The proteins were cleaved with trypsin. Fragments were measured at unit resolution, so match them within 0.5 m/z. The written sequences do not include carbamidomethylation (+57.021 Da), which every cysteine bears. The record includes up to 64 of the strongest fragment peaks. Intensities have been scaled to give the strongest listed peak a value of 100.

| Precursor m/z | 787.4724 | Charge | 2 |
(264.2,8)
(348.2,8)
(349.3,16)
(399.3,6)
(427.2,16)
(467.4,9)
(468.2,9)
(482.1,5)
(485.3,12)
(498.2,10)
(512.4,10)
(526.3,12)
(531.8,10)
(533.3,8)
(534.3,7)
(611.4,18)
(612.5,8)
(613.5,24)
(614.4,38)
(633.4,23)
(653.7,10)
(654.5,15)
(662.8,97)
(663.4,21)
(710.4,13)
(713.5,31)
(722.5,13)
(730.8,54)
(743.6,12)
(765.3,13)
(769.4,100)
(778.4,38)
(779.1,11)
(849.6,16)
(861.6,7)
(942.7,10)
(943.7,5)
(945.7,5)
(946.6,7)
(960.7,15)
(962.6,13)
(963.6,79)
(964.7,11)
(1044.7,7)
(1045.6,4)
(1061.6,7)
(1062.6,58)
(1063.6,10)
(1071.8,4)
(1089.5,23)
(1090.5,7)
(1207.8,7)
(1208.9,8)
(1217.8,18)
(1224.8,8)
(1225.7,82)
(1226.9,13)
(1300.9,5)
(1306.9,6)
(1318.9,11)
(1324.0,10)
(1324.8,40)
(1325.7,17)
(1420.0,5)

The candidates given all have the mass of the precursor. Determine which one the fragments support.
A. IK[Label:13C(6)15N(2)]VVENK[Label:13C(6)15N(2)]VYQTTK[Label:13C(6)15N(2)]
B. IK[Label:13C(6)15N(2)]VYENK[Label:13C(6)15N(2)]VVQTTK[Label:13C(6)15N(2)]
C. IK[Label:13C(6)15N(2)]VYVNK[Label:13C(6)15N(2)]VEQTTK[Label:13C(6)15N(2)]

Result: C, IK[Label:13C(6)15N(2)]VYVNK[Label:13C(6)15N(2)]VEQTTK[Label:13C(6)15N(2)].

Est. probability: 99%
Labelled peaks: 349.3 = b3, 467.4 = y4-H2O, 468.2 = y4-NH3, 485.3 = y4, 512.4 = b4, 531.8 = y9^2, 611.4 = b5, 612.5 = b5 M+1, 613.5 = y10^2, 614.4 = y5, 662.8 = y11^2, 713.5 = y6, 730.8 = y12^2, 778.4 = prec-H2O^2, 849.6 = y7, 861.6 = b7, 942.7 = b8-H2O, 945.7 = y8-H2O, 946.6 = y8-NH3, 960.7 = b8, 963.6 = y8, 964.7 = y8 M+1, 1044.7 = y9-H2O, 1062.6 = y9, 1063.6 = y9 M+1, 1071.8 = b9-H2O, 1207.8 = y10-H2O, 1217.8 = b10, 1225.7 = y10, 1226.9 = y10 M+1, 1300.9 = b11-H2O, 1306.9 = y11-H2O, 1318.9 = b11, 1324.8 = y11, 1325.7 = y11 M+1, 1420.0 = b12